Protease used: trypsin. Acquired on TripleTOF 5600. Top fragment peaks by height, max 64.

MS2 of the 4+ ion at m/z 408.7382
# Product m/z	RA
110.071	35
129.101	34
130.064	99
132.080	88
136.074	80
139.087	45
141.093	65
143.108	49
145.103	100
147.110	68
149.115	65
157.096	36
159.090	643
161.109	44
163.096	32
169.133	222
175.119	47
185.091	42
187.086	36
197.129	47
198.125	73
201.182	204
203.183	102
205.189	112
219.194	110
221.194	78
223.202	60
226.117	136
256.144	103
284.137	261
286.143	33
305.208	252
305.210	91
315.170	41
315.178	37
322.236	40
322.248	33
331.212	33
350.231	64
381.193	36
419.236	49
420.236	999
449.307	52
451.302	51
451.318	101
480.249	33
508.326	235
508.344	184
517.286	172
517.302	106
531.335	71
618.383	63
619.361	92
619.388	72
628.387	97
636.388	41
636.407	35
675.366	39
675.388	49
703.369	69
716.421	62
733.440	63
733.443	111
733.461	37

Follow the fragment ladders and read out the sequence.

A precursor at m/z 408.7382 with charge 4+ means a neutral mass of 1630.924 Da.

Series: y; read from: C-terminus; start: water plus a proton (19.018):
y1 451.318: +432.300 = K(+304.21)
y2 508.344: +57.026 = G
y3 636.407: +128.063 = Q
y4 733.443: +97.036 = P
Whole peptide (MH+) minus the last y ion: 898.49 = a gap (residues unknown)

Start at 1.007 (a proton) and follow the b series from the N-terminus:
b1 420.236: +419.229 = D with the terminal +304.21
b2 517.286: +97.050 = P
b3 703.369: +186.083 = W

Joining the ladders at b 703.369 and y 733.443: 196.13 = a gap that could be P + V

That gives (+304.21)-DPW[196.13]PQGK(+304.21); these steps do not settle the rest.

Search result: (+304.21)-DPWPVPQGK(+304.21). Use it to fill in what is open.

The gap of 196.13 is PV, calculated 196.121.
Total: 1630.929 Da calculated, 1630.924 Da from the precursor.

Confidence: confident
Fragment ions:
159.09: W immonium
305.21: cleaved tag
381.19: internal PWP
420.24: b1
451.32: y1
508.34: y2
517.29: b2
618.38: y3-H2O
619.36: y3-NH3
636.41: y3
675.37: a3
703.37: b3
716.42: y4-NH3
733.44: y4